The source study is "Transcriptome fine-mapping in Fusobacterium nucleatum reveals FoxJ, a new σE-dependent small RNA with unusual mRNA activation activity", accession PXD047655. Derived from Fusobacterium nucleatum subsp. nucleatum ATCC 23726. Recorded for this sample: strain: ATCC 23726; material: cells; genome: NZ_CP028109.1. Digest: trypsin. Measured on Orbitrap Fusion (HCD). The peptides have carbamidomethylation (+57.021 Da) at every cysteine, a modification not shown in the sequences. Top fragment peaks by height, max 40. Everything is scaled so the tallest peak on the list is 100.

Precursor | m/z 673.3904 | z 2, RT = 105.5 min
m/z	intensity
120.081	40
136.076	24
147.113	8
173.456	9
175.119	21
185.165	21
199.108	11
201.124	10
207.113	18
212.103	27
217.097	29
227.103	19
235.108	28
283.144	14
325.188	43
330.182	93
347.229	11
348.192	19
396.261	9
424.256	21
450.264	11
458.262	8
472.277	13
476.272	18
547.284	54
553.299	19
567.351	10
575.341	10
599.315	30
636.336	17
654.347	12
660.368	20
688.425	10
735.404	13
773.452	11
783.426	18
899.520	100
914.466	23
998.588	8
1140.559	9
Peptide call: FSLVPNLVETVK, firm
Modified residues: none | Elemental formula: C63H104N14O18 | Monoisotopic mass: 1344.7653 Da | Mass error: +0.7 ppm | Cleavages seen: 8 of 11 | Protein: LemA family protein (lemA, D5RCH2) | Protein positions: 47-58 | Species: Fusobacterium nucleatum | Neutral mass: 1344.766 Da
Fragment annotation: 120.081 [immonium F] | 147.113 [y1] | 201.124 [SL internal] | 207.113 [a2] | 212.103 [PN internal] | 217.097 [b2-18] | 235.108 [b2] | 325.188 [PNL internal] | 330.182 [b3-18] | 347.229 [y3] | 348.192 [b3] | 424.256 [LVPN internal] | 450.264 [y8(2+)] | 458.262 [y4-18] | 476.272 [y4] | 553.299 [PNLVE internal] | 575.341 [y5] | 654.347 [PNLVET internal] | 688.425 [y6] | 899.520 [y8] | 998.588 [y9]